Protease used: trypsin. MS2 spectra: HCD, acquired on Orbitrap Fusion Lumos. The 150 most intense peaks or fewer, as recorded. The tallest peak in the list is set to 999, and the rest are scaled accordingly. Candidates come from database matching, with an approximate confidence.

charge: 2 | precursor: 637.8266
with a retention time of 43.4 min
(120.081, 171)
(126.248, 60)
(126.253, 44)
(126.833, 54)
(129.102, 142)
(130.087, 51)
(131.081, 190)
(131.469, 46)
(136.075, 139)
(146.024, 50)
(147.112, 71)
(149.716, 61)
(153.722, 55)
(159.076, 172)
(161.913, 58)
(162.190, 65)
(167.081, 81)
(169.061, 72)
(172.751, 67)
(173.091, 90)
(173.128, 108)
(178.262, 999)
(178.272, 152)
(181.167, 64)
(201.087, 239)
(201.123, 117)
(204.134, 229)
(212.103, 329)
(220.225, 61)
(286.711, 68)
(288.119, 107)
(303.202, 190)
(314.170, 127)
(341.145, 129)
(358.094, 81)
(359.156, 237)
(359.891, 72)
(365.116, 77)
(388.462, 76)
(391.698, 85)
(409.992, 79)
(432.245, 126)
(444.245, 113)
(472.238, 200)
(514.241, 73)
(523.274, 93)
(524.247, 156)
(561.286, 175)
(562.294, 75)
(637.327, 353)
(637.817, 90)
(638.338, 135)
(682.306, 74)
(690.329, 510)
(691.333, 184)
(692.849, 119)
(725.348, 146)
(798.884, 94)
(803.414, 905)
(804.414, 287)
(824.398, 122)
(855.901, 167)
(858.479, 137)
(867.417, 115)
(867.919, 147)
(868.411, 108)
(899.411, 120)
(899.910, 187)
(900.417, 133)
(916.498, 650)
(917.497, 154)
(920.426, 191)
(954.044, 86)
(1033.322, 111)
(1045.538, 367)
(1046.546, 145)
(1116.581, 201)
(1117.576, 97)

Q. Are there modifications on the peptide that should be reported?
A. No reportable modification.

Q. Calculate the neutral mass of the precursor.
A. 1273.639 Da, i.e. (m/z − 1.00728) × 2.

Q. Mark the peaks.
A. y1-18 at 129.10, y1-17 at 130.09, a2 at 131.08, y1 at 147.11, b2 at 159.08, int AE-28 at 173.09, int AE at 201.09, y2 at 204.13, b3-18 at 212.10, int SAE at 288.12, y3 at 303.20, int AEL at 314.17, b4-18 at 341.15, b4 at 359.16, y4 at 432.25, a5 at 444.25, b5 at 472.24, y9^2 at 523.27, y5 at 561.29, y5 M+1 at 562.29, y6 at 690.33, y6 M+1 at 691.33, y7 at 803.41, y7 M+1 at 804.41, y8 at 916.50, y8 M+1 at 917.50, y9 at 1045.54, y9 M+1 at 1046.55, y10 at 1116.58, y10 M+1 at 1117.58

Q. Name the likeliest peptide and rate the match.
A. ASAELIEEEVGK (confident, 99%)

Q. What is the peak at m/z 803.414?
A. m/z 803.414: y7, the last 7 residues (IEEEVGK), charge 1+.

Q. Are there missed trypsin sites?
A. Zero missed sites.

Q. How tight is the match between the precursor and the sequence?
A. The calculated m/z comes out at 637.8274, for an error of -1.2 ppm.

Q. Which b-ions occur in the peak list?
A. b2, b4 and b5.